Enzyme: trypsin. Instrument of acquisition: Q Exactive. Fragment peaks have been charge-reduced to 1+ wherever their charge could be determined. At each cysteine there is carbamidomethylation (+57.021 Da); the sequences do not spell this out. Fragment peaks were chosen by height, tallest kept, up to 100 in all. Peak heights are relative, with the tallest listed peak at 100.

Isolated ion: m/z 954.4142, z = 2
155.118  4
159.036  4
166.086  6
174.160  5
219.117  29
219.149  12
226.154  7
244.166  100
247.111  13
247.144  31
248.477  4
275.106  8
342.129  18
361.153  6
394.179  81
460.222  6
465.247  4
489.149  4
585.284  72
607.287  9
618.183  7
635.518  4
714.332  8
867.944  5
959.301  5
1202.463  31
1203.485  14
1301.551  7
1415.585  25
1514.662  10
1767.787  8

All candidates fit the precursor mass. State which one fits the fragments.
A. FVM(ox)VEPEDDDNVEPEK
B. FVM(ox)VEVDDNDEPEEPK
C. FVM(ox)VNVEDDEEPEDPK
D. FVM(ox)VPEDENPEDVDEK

The answer is C, FVM(ox)VNVEDDEEPEDPK. The number of matched b and y ions is 4 for A, 5 for B, 10 for C and 4 for D.

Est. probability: 99%
Annotated peaks: 219.12 [internal-VM(ox)-CO], 219.15 [a2], 226.15 [y2-H2O], 244.17 [y2], 247.11 [internal-VM(ox)], 247.14 [b2], 342.13 [internal-PED], 361.15 [internal-M(ox)VN], 394.18 [b3], 460.22 [internal-VM(ox)VN], 489.15 [internal-EDDE], 585.28 [y5], 607.29 [b5], 714.33 [y6], 1202.46 [y10], 1301.55 [y11], 1415.59 [y12], 1514.66 [y13]